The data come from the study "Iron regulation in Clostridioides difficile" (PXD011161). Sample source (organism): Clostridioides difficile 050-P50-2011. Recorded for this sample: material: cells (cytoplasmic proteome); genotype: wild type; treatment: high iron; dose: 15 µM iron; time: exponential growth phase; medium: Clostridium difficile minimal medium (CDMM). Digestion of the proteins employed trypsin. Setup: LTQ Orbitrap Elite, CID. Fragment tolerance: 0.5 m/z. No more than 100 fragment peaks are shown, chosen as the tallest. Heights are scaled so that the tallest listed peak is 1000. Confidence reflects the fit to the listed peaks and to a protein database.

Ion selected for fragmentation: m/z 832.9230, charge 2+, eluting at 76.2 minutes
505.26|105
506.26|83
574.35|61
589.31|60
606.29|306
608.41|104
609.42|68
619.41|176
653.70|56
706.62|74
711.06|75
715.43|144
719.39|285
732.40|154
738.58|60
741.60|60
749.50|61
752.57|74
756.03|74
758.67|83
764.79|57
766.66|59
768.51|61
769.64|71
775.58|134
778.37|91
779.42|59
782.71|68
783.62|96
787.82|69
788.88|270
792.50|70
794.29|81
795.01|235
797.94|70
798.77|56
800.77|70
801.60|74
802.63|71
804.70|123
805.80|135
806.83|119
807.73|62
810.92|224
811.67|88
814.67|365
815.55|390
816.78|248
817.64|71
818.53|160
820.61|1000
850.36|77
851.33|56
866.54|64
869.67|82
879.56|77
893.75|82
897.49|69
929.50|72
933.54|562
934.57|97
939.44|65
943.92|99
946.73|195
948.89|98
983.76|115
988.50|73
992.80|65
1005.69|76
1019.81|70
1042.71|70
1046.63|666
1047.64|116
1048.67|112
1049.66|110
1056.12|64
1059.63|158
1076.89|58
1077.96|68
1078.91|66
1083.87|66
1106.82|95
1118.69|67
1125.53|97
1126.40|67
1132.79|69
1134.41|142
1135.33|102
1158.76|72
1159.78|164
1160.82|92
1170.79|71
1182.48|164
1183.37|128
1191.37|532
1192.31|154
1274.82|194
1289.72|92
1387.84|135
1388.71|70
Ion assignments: 505.26 is y_4, 606.29 is y_5 +T, 719.39 is y_6 +I, 818.53 is y_7 +V, 933.54 is y_8 +D, 1046.63 is y_9 +I, 1159.78 is y_10 +I, 1274.82 is y_11 +D, 1387.84 is y_12 +L, 619.41 is b_5, 732.40 is b_6 +I, 1059.63 is b_9 +DVI, 1289.72 is b_11 +TE, 589.31 is y_5-NH3, 715.43 is b_6-NH3, 929.50 is b_8-NH3, 1042.71 is b_9-NH3, 934.57 is y_8 iso1, 1047.64 is y_9 iso1, 1160.82 is y_10 iso1, 1388.71 is y_12 iso1
Proposed peptides:
* YNLDIIDVITEDNK: secure, 99%
Calculated monoisotopic mass: 1663.8305 Da
Precursor error: +0.6 ppm
Bond coverage: 10 of 13
Measured neutral mass: 1663.831 Da